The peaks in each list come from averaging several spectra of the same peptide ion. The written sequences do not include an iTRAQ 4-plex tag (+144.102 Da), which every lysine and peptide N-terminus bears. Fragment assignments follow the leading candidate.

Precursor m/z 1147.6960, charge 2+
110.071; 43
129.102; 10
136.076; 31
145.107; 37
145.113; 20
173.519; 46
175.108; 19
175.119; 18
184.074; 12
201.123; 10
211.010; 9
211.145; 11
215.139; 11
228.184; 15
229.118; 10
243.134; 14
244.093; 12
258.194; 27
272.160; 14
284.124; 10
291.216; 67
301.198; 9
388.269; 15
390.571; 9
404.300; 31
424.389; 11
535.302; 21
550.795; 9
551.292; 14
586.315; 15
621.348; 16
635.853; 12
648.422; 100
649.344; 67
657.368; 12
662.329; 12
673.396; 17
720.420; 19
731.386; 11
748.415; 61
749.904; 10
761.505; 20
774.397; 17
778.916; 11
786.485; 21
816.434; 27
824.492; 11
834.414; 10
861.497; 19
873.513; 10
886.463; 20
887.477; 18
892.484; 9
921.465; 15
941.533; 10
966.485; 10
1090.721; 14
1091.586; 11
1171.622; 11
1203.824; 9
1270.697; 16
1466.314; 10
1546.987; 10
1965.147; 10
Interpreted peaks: [(291.216, "y1 +K"), (404.300, "y2 +L"), (648.422, "y4 +PF"), (761.505, "y5 +L"), (1090.721, "y7 +GK"), (1546.987, "y11"), (258.194, "b1 +I"), (535.302, "b3 +YN"), (649.344, "b4 +N"), (748.415, "b5 +V"), (861.497, "b6 +I"), (1091.586, "b8 +TE"), (731.386, "b5-NH3"), (621.348, "a4"), (720.420, "a5"), (211.145, "int. LP"), (215.139, "int. IT"), (243.134, "int. EI"), (136.076, "immonium Y"), (145.107, "whole tag")]
Proposed peptide: IYNNVITEIGKLPFLK
Confidence: 0.99
Modifications: only the fixed ones
Chemical formula: C101[13C]9H180N23[15N]3O26
Order not fixed by the main ion series: Y2-N3, T7-E8, G10-K11, P13-F14

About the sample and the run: The sample derives from Plasmodium falciparum. Ions fragmented via HCD.